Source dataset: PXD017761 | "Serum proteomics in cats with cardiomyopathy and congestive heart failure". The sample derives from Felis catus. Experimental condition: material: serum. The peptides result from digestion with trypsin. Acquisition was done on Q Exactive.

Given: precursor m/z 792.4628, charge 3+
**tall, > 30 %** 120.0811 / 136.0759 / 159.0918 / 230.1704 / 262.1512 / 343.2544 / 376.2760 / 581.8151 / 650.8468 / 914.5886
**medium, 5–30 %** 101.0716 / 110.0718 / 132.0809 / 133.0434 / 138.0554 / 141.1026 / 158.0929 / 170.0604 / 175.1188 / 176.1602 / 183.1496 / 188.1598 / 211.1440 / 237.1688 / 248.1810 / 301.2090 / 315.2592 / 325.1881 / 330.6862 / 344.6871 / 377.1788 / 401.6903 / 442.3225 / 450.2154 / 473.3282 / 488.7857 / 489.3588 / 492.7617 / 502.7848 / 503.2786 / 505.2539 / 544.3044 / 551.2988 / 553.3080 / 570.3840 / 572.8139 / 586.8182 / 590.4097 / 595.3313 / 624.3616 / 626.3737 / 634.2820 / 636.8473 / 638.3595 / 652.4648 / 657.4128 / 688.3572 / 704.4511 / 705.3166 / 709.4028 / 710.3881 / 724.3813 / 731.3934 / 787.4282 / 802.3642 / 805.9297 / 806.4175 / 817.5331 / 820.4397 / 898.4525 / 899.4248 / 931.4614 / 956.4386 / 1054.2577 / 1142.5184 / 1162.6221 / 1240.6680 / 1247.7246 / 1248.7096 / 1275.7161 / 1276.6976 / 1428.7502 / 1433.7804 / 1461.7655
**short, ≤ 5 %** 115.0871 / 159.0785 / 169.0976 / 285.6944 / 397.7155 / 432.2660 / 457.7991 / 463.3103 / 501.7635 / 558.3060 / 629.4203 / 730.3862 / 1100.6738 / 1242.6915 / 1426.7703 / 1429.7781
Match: (+229.16)-RFTC(+57.02)PLTGIWPINTLK(+229.16)
Posterior probability: 99%
Share of listed intensity explained: 39%
Bond coverage: 11 of 15
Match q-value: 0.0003
Protein match: Beta-2-glycoprotein 1 (APOH, A0ABI7X0V5)
Protein positions: 63-78
Taxon: Felis catus
Observed mass: 2374.367 Da
Residues whose order the peaks leave open: R1-C4, P5-L6
Identified fragments: imm(F) 120.0811, imm(C(cam)) 133.0434, imm(W) 159.0918, intact tag 230.1704, internal-PIN 325.1881, y1 376.2760, b4(2+) 397.7155, y6(2+) 457.7991, y2 489.3588, b6(2+) 502.7848, b7-H2O(2+) 544.3044, b7(2+) 553.3080, b8-H2O(2+) 572.8139, b8(2+) 581.8151, y3 590.4097, b9(2+) 638.3595, y4 704.4511, b10(2+) 731.3934, y5 817.5331, y6 914.5886, y7 1100.6738, b8 1162.6221, b9 1275.7161, b10 1461.7655